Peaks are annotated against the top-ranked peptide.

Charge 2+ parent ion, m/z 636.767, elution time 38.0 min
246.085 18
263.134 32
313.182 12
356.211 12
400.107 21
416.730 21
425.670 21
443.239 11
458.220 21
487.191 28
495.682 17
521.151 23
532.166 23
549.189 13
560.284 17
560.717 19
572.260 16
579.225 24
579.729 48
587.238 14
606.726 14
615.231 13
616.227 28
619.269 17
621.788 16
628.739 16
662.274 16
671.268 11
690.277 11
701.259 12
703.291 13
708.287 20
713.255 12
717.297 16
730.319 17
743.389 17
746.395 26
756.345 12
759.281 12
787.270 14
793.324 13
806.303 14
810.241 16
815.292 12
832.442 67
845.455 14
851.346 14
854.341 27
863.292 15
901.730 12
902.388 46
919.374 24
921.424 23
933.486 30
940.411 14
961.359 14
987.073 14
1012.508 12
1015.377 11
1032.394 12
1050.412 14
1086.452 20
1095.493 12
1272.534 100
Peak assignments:
y6	701.26
y7	815.29
y10	1086.45
b5	458.22
b6	572.26
b7	703.29
b9	919.37
b10	1050.41
b10-H2O	1032.39
Peptide candidates: {"DAAISNMESMGF": "70%"}

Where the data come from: The origin of the sample is Periconia digitata. The sample: strain: Y3 (CNCM I-4278); material: mycelium. The proteins underwent trypsin digestion. Source instrument: timsTOF Pro.